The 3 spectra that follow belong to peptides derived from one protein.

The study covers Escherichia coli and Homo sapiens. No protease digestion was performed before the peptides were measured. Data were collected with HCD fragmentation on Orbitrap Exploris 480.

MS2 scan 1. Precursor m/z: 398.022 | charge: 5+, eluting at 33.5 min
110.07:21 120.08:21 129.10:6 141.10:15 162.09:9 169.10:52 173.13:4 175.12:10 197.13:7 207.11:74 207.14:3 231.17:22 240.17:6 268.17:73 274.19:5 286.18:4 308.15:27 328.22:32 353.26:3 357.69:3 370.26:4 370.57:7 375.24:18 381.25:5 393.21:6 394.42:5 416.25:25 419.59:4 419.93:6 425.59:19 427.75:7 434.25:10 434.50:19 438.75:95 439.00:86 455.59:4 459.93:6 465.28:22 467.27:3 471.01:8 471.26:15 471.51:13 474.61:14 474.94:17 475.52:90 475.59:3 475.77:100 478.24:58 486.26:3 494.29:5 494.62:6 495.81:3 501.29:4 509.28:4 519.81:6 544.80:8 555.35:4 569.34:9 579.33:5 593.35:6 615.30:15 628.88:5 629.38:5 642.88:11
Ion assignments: 110.07 [immonium H], 120.08 [immonium F], 175.12 [y1], 207.11 [a2], 274.19 [y2], 308.15 [y5^2+], 357.69 [y6^2+], 375.24 [y3], 393.21 [y7^2+], 394.42 [precursor-H2O^5+], 478.24 [y4], 544.80 [b9^2+], 615.30 [y5]
Call: SFGIRRNEKIAVHCTVR
Match probability: 0.99

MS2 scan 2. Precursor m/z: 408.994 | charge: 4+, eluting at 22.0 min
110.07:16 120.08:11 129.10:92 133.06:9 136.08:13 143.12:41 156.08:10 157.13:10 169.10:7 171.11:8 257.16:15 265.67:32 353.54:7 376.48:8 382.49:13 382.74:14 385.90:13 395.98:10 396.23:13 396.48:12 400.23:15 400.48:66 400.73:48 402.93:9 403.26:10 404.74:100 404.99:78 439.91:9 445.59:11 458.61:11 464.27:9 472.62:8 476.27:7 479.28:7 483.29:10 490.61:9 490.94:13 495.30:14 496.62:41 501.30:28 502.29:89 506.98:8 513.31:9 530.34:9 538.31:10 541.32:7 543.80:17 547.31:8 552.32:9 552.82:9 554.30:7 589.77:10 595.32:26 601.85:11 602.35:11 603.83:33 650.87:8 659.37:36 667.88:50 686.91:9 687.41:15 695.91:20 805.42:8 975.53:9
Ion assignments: 133.06 [y1], 136.08 [immonium Y], 143.12 [internal GL-CO], 169.10 [b2-NH3], 171.11 [internal GL], 257.16 [y4-NH3^2+], 265.67 [y4^2+], 400.23 [y3-NH3], 404.74 [precursor-NH3^4+], 404.99 [precursor-NH3^4+ M+1], 445.59 [y10^3+], 479.28 [b8-NH3^2+], 483.29 [y11^3+], 502.29 [y12^3+], 513.31 [y4-NH3], 530.34 [y4], 543.80 [b9-NH3^2+], 552.32 [b9^2+], 552.82 [b9^2+ M+1], 554.30 [y8^2+], 595.32 [y9-NH3^2+], 603.83 [y9^2+], 667.88 [y10^2+], 686.91 [b11^2+], 687.41 [b11^2+ M+1], 805.42 [y6-NH3]
Call: KGLKVREYELRKN
Match probability: 0.99

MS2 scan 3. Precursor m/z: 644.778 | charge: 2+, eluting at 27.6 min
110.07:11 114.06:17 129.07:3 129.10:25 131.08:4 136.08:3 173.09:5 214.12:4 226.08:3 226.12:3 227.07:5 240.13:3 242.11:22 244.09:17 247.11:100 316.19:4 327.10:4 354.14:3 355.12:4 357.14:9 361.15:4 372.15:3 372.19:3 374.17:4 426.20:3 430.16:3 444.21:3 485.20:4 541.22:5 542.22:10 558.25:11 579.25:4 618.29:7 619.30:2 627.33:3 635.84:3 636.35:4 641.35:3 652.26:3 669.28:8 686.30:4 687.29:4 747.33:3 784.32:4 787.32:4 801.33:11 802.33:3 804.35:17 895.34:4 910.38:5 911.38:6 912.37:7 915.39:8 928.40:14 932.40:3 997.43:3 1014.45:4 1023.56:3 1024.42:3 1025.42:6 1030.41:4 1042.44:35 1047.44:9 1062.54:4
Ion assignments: 114.06 [b1], 214.12 [a2], 242.11 [b2], 244.09 [internal QD], 247.11 [y2], 357.14 [b3], 361.15 [y3], 372.19 [internal KEN], 374.17 [y6^2+], 430.16 [internal DQGE], 444.21 [internal GEKE], 485.20 [b4], 542.22 [b5], 579.25 [y10-H2O^2+], 618.29 [y5], 747.33 [y6], 787.32 [y7-NH3], 804.35 [y7], 910.38 [b8-H2O], 911.38 [b8-H2O M+1], 915.39 [y8-NH3], 928.40 [b8], 932.40 [y8], 1014.45 [a9], 1025.42 [b9-NH3], 1030.41 [y9-NH3], 1042.44 [b9], 1047.44 [y9]
Call: [+42.0106]-AQDQGEKENPM
Match probability: 0.99

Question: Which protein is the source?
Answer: Large ribosomal subunit protein uL5 (RPL11, P62913, Homo sapiens).

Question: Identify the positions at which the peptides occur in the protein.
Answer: AQDQGEKENPM (2-12), SFGIRRNEKIAVHCTVR (59-75), KGLKVREYELRKN (85-97).

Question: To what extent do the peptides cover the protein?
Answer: Of the 178 residues in the protein, the peptides cover 41, or 23%.